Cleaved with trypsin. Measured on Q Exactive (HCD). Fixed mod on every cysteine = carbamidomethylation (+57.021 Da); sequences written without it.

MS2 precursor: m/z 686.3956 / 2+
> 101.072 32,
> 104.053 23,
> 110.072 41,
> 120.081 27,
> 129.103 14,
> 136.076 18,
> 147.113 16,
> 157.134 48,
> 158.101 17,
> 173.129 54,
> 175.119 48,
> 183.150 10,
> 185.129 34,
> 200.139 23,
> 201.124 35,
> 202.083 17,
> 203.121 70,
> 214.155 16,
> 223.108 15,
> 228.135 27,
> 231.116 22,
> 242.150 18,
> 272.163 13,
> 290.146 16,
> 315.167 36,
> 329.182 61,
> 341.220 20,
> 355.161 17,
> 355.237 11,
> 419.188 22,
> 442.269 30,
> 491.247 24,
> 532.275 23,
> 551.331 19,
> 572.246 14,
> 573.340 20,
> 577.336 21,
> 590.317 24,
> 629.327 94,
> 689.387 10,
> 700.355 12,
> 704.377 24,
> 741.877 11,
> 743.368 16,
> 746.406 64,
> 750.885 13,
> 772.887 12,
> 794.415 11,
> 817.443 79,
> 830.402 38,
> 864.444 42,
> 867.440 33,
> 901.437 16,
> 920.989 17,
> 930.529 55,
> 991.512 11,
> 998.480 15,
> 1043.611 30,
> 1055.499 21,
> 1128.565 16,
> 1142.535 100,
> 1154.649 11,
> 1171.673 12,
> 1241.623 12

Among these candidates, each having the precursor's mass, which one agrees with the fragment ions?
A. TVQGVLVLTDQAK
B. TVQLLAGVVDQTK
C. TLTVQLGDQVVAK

Answer: B
Matched b and y ions stand at 6 for A, 12 for B and 2 for C.

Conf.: 99%
Assigned peaks: immonium Q 101.072; y1-H2O 129.103; y1 147.113; a2 173.129; b2 201.124; internal-AGV 228.135; internal-LAG 242.150; b3 329.182; internal-VQL 341.220; internal-QLL 355.237; b4 442.269; y4 491.247; y11-H2O++ 577.336; y5 590.317; y6 689.387; y7 746.406; y8 817.443; y9 930.529; y10 1043.611; y11-NH3 1154.649; y11 1171.673